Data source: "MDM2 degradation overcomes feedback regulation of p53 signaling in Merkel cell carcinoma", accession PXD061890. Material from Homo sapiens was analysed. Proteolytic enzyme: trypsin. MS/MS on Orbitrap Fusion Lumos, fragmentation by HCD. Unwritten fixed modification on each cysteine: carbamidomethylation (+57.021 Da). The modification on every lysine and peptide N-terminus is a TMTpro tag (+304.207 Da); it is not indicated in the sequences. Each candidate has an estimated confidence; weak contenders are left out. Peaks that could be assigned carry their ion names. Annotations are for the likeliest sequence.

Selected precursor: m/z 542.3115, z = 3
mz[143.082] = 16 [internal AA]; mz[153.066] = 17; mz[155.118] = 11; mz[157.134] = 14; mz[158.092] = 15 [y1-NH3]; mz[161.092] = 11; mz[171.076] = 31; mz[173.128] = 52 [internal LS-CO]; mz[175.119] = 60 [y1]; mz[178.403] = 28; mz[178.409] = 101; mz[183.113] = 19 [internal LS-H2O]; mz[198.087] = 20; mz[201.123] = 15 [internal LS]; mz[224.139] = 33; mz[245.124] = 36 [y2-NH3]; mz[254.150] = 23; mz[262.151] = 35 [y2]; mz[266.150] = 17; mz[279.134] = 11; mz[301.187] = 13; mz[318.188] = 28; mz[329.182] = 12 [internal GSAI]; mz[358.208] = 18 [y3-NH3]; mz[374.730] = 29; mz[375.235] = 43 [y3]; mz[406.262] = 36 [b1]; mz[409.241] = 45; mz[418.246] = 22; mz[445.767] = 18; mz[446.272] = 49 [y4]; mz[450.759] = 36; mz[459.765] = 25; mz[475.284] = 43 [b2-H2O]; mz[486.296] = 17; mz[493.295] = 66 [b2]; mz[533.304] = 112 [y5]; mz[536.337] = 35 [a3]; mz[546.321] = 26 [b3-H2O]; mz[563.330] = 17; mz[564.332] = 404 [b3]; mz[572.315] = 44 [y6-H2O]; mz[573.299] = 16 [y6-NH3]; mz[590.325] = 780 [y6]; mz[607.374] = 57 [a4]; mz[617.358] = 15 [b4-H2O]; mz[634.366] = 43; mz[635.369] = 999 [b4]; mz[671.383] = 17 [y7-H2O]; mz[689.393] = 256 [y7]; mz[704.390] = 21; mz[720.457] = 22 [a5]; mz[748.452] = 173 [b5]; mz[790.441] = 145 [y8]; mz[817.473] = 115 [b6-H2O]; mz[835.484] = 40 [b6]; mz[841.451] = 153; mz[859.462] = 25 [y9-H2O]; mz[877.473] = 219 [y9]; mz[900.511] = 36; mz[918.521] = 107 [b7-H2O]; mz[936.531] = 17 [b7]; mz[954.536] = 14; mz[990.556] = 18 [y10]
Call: TSAALSTVGSAISR
ID confidence: 0.99
Chemical formula: C62[13C]7H122N18[15N]2O24
Monoisotopic mass: 1623.9116 Da
Share of listed intensity explained: 83%
Backbone bonds with an ion: 13 of 13
Protein's organism: Homo sapiens
Precursor neutral mass: 1623.913 Da